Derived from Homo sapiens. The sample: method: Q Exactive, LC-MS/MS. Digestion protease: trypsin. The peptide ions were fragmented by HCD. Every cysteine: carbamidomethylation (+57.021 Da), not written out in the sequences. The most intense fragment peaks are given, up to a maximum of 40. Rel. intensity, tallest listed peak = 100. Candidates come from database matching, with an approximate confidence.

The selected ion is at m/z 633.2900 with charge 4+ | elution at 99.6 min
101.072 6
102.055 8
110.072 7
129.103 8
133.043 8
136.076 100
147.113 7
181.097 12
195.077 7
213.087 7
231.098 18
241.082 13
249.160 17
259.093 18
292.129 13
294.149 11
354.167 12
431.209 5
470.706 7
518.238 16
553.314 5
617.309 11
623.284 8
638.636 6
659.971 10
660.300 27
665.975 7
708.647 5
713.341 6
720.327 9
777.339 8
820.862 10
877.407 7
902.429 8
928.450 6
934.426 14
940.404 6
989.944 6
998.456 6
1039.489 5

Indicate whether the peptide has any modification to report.
Yes - oxidation on M19.

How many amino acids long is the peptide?
The peptide has 20 residues.

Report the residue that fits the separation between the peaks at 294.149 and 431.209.
Observed 137.060, residue mass 137.059, matched to histidine (H).

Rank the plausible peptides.
EELYQNLTREQADYCVSHM[Oxidation]K
Chance of being right: 99%

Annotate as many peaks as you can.
147.113: y1, 294.149: y2, 431.209: y3, 518.238: y4, 617.309: y5, 940.404: y7, 470.706: y7(2+), 820.862: y13(2+), 934.426: y15(2+), 623.284: y15(3+), 998.456: y16(2+), 665.975: y16(3+), 720.327: y17(3+), 259.093: b2, 777.339: b6, 877.407: b14(2+), 129.103: y1-H2O, 553.314: y5-CH4SO, 713.341: y6-CH4SO, 902.429: y15-CH4SO(2+), 989.944: y16-NH3(2+), 241.082: b2-H2O, 354.167: b3-H2O, 102.055: a1, 231.098: a2, 292.129: int(YQ), 101.072: Imm-Q, 110.072: Imm-H, 133.043: Imm-C(cam), 136.076: Imm-Y

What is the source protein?
Spectrin alpha chain, non-erythrocytic 1 (SPTAN1, Q13813), residues 2427 to 2446.

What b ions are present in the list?
b2, b6 and b14.

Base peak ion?
m/z 136.076 is due to Imm-Y, that is, the immonium ion of tyrosine.